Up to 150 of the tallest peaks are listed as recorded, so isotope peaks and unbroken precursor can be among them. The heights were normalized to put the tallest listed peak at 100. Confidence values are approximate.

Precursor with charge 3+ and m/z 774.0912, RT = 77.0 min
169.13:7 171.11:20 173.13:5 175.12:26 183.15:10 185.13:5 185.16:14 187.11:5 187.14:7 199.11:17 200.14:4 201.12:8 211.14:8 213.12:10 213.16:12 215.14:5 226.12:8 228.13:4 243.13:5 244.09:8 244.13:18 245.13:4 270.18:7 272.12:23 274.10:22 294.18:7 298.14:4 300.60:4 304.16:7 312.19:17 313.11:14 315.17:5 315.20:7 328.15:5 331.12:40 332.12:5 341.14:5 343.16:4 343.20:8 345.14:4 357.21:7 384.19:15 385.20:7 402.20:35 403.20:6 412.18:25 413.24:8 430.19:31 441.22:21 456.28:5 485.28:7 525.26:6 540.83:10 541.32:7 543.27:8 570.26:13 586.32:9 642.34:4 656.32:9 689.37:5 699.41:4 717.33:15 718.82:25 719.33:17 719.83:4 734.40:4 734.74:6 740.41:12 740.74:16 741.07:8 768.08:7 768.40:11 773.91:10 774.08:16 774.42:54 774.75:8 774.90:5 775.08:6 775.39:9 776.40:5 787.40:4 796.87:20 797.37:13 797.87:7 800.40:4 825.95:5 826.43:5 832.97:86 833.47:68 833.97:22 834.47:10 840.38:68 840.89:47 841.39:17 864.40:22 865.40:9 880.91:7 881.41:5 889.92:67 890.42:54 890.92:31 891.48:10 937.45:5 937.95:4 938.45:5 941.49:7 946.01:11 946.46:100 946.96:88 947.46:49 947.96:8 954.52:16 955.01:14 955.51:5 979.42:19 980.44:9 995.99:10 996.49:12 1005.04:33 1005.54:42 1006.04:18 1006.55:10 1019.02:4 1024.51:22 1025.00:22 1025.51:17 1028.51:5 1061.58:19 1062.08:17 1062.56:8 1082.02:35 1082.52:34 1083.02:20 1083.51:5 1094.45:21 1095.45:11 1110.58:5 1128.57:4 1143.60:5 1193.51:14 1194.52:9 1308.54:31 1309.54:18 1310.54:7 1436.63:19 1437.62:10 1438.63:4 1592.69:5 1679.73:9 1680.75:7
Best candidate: TPLTQDPASITDNLLQLPARR
P(correct): 0.90
Runners-up: none
Mods: none | Calculated mass: 2319.2547 Da | Bond coverage: 6 of 20 | Source protein: Splicing factor ESS-2 homolog (ESS2, Q96DF8) | Position in protein: 450-470 | Measured neutral mass: 2319.252 Da | Order not shown by the fragments: T1-P2, Q5-D6, P7-D12, N13-R20
Fragment assignments: 175.12 is y1 +R, 540.83 is y9^2, 832.97 is y15^2, 954.52 is y17^2 +QD, 1005.04 is y18^2 +T, 1061.58 is y19^2 +L, 199.11 is b2 +TP, 312.19 is b3 +L, 413.24 is b4 +T, 656.32 is b6 +QD, 740.41 is y13-NH3^2, 946.01 is y17-NH3^2, 294.18 is b3-H2O, 171.11 is a2, 341.14 is QDP internal, 343.20 is LTQ internal, 345.14 is TQD internal, 412.18 is QDPA internal, 833.47 is y15^2+i, 833.97 is y15^2+2i, 834.47 is y15^2+3i, 1005.54 is y18^2+i, 1006.04 is y18^2+2i, 1006.55 is y18^2+3i, 1062.08 is y19^2+i
Probably co-isolated: SADGVIVSGVKDVDDFFEHER, charge 3, m/z 774.37; its peaks: 274.10 is b3, 304.16 is y2, 331.12 is b4, 430.19 is b5, 441.22 is y3, 543.27 is b6, 570.26 is y4, 717.33 is y5, 864.40 is y6, 979.42 is y7, 1094.45 is y8, 1193.51 is y9, 1308.54 is y10

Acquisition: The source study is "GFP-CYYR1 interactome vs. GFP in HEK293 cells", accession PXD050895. Source species: Homo sapiens. The sample: strain: HEK293; material: cell lysate; extract: GFP-Trap affinity pull-down. Protein cleavage by trypsin. Precursors were fragmented using HCD; instrument: Q Exactive HF-X.